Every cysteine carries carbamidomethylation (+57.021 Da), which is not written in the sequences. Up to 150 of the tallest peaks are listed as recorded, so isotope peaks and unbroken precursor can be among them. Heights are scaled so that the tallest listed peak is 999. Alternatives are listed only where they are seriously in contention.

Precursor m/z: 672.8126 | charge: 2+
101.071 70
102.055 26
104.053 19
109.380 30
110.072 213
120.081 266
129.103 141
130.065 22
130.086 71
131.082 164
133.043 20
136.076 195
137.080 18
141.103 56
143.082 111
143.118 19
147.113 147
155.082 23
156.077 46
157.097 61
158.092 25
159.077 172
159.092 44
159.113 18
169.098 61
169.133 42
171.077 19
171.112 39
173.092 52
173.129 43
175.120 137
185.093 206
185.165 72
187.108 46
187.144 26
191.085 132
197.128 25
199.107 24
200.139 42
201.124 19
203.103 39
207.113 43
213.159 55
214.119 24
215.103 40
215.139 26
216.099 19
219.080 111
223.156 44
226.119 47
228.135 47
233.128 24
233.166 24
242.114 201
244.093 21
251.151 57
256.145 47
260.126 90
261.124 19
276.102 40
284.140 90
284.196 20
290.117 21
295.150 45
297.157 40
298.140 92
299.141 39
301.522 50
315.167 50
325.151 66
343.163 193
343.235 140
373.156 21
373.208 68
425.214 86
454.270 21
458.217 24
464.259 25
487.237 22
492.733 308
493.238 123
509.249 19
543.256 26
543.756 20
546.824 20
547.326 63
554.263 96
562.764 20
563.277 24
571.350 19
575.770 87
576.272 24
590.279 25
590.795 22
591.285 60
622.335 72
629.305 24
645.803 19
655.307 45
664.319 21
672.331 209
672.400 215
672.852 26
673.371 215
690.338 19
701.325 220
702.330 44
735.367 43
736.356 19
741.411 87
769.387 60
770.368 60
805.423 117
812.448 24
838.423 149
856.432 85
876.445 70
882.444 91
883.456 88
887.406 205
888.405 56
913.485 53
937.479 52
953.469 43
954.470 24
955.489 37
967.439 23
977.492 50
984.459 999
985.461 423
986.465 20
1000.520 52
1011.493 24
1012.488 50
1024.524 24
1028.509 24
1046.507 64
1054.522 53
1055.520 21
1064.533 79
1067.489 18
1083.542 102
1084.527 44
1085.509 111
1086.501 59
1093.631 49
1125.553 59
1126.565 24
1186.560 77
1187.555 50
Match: SATTPWFESYR (prob. 99%)
PTMs: none
Molecular formula: C62H85N15O19
Precursor error: -2.9 ppm
Backbone bonds with an ion: 9 of 10
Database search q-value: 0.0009
Cleavage: one end was not made by the enzyme
Order taken from the database: S9-Y10
Identified fragments: 102.055 imm. E | 120.081 imm. F | 131.082 a2 | 136.076 imm. Y | 137.080 imm. Y isotope | 155.082 internal AT-H2O | 158.092 y1-NH3 | 159.077 b2 | 159.092 imm. W | 171.112 internal TP-CO | 173.092 internal AT | 175.120 y1 | 185.093 internal TT-H2O | 199.107 internal TP | 203.103 internal TT | 242.114 b3-H2O | 256.145 internal PW-CO | 260.126 b3 | 284.140 internal PW | 343.163 b4-H2O | 425.214 y3 | 492.733 y7^2 | 493.238 y7^2 isotope | 543.256 y8^2 | 543.756 y8^2 isotope | 554.263 y4 | 629.305 y10^2 | 701.325 y5 | 702.330 y5 isotope | 887.406 y6 | 888.405 y6 isotope | 967.439 y7-NH3 | 984.459 y7 | 985.461 y7 isotope | 986.465 y7 2nd isotope | 1067.489 y8-H2O | 1085.509 y8 | 1186.560 y9 | 1187.555 y9 isotope

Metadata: Recorded for this sample: organism: Gallus gallus; fraction: high-pH fraction 7. Enzyme used for proteolysis: trypsin. Instrument and fragmentation method: Q Exactive, HCD.